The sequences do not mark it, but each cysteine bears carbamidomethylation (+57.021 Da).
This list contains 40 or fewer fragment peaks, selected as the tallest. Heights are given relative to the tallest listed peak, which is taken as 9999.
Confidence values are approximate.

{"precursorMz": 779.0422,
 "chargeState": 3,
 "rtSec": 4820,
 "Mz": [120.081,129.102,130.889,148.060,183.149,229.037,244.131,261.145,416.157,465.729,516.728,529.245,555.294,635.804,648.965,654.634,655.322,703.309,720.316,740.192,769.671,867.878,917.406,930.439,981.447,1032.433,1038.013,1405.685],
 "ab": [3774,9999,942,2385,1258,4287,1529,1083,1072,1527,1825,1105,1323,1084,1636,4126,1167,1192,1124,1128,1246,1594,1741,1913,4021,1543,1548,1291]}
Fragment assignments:
- 148.060: y1 +E
- 261.145: y2 +L
- 1405.685: y11
- 930.439: b8
- 465.729: b8^2+
- 635.804: b11^2+ +PNE
- 981.447: b16^2+
- 416.157: internal HYD
- 120.081: Imm-F
Proposed peptide: KVAMSHFEPNEYIHYDLLE
Est. probability: 0.90
Formula: C107H155N25O32S
Error: +2.4 ppm
Intensity explained: 31%
Protein: Aconitate hydratase, mitochondrial (ACO2, Q99798)
Observed mass: 2334.105 Da
Residues the ladder does not order: K1-E8, P9-E11, Y12-D16

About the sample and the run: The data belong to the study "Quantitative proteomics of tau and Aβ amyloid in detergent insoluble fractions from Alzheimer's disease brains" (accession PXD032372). The sample originates from Homo sapiens. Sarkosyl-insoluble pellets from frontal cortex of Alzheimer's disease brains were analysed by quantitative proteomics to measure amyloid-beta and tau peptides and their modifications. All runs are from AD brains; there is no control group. Recorded for this sample: material: frontal cortex; clinical group: Alzheimer's disease. Cleaved with Lys-N. MS/MS on Orbitrap Eclipse, fragmentation by HCD.